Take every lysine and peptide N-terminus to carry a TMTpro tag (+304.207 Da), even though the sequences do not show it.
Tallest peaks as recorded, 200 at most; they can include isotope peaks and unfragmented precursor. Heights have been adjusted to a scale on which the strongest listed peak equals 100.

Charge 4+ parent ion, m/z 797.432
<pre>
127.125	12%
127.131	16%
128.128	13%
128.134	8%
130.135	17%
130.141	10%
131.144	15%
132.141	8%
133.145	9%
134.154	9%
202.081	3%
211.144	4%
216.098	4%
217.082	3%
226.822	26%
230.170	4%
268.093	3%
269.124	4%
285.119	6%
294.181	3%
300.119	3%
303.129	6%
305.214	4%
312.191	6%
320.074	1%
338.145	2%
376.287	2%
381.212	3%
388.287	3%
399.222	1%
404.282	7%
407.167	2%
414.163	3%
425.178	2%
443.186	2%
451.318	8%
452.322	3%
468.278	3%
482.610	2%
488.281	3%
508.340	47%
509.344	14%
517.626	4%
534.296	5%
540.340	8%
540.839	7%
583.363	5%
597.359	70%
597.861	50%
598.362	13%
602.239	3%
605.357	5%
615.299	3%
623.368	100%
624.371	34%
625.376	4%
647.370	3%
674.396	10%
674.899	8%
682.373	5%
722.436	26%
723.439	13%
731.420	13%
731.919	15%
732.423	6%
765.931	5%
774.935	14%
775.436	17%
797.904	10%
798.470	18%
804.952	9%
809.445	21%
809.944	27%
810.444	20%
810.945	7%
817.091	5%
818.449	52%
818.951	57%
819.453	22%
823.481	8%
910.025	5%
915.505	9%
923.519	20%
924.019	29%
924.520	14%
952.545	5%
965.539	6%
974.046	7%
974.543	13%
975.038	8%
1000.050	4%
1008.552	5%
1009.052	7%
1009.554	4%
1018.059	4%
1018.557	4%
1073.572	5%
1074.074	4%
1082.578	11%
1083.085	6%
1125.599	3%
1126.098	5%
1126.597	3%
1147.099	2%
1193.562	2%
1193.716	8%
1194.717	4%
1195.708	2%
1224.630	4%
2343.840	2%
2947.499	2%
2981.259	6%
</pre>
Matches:
- VENKNPGNSSPITSESNTVDGK 0.99
Mods: only the fixed ones | Molecular formula: C116[13C]21H227N31[15N]6O48 | Intensity explained: 85% | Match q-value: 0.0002
Identified fragments:
127.125,tag reporter
127.131,tag reporter
128.128,tag reporter
128.134,tag reporter
130.135,tag reporter
130.141,tag reporter
131.144,tag reporter
132.141,tag reporter
133.145,tag reporter
134.154,tag reporter
202.081,internal NS
211.144,internal PI
216.098,internal NT
217.082,internal SE
269.124,internal NPG
285.119,internal SNT-H2O
303.129,internal SNT
305.214,whole tag
312.191,y3^2+
376.287,a1
399.222,internal SPIT
404.282,b1
443.186,internal PGNSS
451.318,y1
452.322,y1 iso1
508.340,y2
509.344,y2 iso1
540.340,b4^2+
540.839,b4^2+ iso1
597.359,b5^2+
597.861,b5^2+ iso1
598.362,b5^2+ iso2
605.357,y3-H2O
615.299,internal PITSES
623.368,y3
624.371,y3 iso1
625.376,y3 iso2
647.370,b3
674.396,b7^2+
674.899,b7^2+ iso1
722.436,y4
723.439,y4 iso1
731.420,b8^2+
731.919,b8^2+ iso1
732.423,b8^2+ iso2
765.931,b9-H2O^2+
774.935,b9^2+
775.436,b9^2+ iso1
809.445,b10-H2O^2+
809.944,b10-NH3^2+
810.444,b10-NH3^2+ iso1
810.945,b10-NH3^2+ iso2
818.449,b10^2+
818.951,b10^2+ iso1
819.453,b10^2+ iso2
823.481,y5
923.519,b12^2+
924.019,b12^2+ iso1
924.520,b12^2+ iso2
965.539,b13-NH3^2+
974.046,b13^2+
974.543,b13^2+ iso1
975.038,b13^2+ iso2
1008.552,b14-H2O^2+
1009.052,b14-NH3^2+
1009.554,b14-NH3^2+ iso1
1073.572,b15-NH3^2+
1074.074,b15-NH3^2+ iso1
1125.599,b16^2+
1126.098,b16^2+ iso1
1126.597,b16^2+ iso2
1193.716,b5
1194.717,b5 iso1
1224.630,b18-NH3^2+

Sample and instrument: Proteolysis was carried out with trypsin. Analysis was carried out on Orbitrap Fusion Lumos.